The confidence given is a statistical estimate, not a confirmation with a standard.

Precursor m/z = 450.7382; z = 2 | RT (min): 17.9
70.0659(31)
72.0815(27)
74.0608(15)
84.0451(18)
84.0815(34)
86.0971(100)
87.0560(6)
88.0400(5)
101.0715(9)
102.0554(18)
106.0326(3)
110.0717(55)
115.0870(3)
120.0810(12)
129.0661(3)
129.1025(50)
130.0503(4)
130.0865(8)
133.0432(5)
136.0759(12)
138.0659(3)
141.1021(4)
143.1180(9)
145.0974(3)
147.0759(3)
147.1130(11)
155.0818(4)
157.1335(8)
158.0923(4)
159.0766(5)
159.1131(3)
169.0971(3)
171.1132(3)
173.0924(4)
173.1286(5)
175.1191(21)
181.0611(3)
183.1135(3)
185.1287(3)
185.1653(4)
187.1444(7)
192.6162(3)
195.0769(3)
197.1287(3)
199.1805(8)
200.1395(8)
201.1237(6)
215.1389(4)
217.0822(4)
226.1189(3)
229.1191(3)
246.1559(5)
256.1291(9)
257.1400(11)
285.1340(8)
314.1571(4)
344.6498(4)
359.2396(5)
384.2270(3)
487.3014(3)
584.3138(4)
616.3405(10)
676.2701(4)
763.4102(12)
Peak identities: 175.1191 [y1]; 359.2396 [y3]; 487.3014 [y4]; 616.3405 [y5]; 763.4102 [y6]; 285.1340 [b2]; 158.0923 [y1-NH3]; 257.1400 [a2]; 84.0451 [Imm-E-H2O]; 86.0971 [Imm-L/I]; 101.0715 [Imm-Q]; 102.0554 [Imm-E]; 110.0717 [Imm-H]; 120.0810 [Imm-F]
Peptide call: HFEQAIR - 0.98
Calculated mass: 899.4613 Da
Precursor error: +0.6 ppm
Explained intensity: 44%
Bond coverage: 5 of 6
Source protein: AAA family ATPase (GL50803_0016867, A8BUY7)
Position in protein: 786-792
Protein's organism: Giardia intestinalis

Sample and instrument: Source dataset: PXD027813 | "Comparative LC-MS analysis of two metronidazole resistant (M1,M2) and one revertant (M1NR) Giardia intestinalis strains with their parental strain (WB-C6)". Derived from Giardia lamblia ATCC 50803. Proteomic comparison of two UV-mutagenesis-derived, in vitro selected metronidazole-resistant Giardia intestinalis lines (M1, M2) and a spontaneous sensitive revertant (M1NR) with their parental line WB-C6, to find changes underlying metronidazole resistance. Four replicates per line were grown without metronidazole; M1 was also grown with 20 µM metronidazole. Sample details: material: trophozoite cells; medium: TYI-S-33; strain: WB-C6; genotype: parental, metronidazole sensitive. Proteolysis: trypsin. Note that the data were acquired on Q Exactive Plus with HCD fragmentation.